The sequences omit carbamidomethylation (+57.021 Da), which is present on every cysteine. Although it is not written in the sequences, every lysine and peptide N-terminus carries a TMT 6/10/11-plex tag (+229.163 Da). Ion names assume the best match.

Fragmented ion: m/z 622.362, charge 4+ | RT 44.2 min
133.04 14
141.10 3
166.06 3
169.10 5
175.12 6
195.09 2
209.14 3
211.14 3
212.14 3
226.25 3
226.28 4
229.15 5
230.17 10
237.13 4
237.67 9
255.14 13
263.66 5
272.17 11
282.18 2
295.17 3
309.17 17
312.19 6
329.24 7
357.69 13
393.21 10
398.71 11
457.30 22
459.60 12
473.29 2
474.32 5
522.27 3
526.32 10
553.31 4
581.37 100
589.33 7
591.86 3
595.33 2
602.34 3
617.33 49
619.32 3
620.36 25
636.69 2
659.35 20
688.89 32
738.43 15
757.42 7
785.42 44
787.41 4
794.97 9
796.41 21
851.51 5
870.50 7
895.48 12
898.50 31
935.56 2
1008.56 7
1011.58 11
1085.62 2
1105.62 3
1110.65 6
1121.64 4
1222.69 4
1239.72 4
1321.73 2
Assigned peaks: 133.04 = imm. C(cam) | 141.10 = PA-CO internal | 169.10 = PA internal | 175.12 = y1 | 195.09 = HG internal | 209.14 = VH-CO internal | 211.14 = PL internal | 230.17 = cleaved tag | 237.13 = VH internal | 255.14 = y2-NH3 | 272.17 = y2 | 282.18 = PAL internal | 329.24 = b1 | 457.30 = b2 | 459.60 = y10^3+ | 473.29 = KD internal | 581.37 = y5 | 589.33 = a3 | 591.86 = y8^2+ | 602.34 = EKD internal | 617.33 = b3 | 620.36 = y9^2+ | 659.35 = GEKD internal | 688.89 = y10^2+ | 738.43 = y11^2+ | 757.42 = a5 | 785.42 = b5 | 794.97 = y12^2+ | 851.51 = y13^2+ | 870.50 = a6 | 898.50 = b6 | 935.56 = y15^2+ | 1011.58 = b7 | 1110.65 = b8 | 1222.69 = y9-NH3 | 1239.72 = y9
Interpretation: VQCPALIVHGEKDPLVPR
Confidence in the match: 0.99
Could also be: nothing close
Elemental formula: C106[13C]8H190N28[15N]2O29S
Bond coverage: 12 of 17
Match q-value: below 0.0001
From protein: Serine hydrolase BPHL (BPHL, Q86WA6)
Residues: 232-249
Species: Homo sapiens
Neutral mass: 2485.419 Da
Residues the ladder does not order: P4-A5, E11-D13, P14-V16

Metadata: Sample: Homo sapiens. Experimental condition: strain: SaOS-2; material: osteosarcoma cells; tmt mix: MST4 overexpression and empty vector control, three replicates each. Digestion: trypsin. Instrument = Orbitrap Fusion; fragmentation = HCD.